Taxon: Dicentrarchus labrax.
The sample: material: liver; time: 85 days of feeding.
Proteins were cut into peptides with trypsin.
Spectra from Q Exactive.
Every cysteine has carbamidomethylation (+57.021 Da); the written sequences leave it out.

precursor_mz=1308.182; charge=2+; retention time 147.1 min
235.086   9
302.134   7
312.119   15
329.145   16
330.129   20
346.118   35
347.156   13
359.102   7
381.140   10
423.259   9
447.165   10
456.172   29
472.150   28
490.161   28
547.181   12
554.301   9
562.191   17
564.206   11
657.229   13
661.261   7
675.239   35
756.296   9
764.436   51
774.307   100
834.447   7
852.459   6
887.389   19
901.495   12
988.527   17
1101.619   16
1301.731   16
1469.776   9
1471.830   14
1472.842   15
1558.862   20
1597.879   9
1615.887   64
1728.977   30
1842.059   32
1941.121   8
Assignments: 302.13 [a3] | 312.12 [b3-H2O] | 330.13 [b3] | 346.12 [internal-CGQ] | 423.26 [y3] | 447.17 [internal-TCGQ] | 472.15 [b4-H2O] | 490.16 [b4] | 547.18 [b5] | 554.30 [y4] | 657.23 [b6-H2O] | 675.24 [b6] | 756.30 [b7-H2O] | 764.44 [y6] | 774.31 [b7] | 887.39 [b8] | 901.50 [y7] | 988.53 [y8] | 1101.62 [y9] | 1301.73 [y11] | 1471.83 [y13] | 1472.84 [y13 isotope] | 1558.86 [y14] | 1597.88 [y15-H2O] | 1615.89 [y15] | 1728.98 [y16] | 1842.06 [y17] | 1941.12 [y18]
Best hit: [+42.0106]-ADTCGQVLLGSGLTVLSHPLMYIK [99%]
Mods: acetylation on the N-terminus
Bonds covered: 16 of 23
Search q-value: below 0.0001
Source protein: Mitochondrial carrier homolog 2 (mtch2, A0A8P4GPP4)
Organism: Dicentrarchus labrax
Precursor neutral mass: 2614.349 Da
Stretches of unproven order: A1-T3, G12-L13, T14-V15, P19-L20, Y22-K24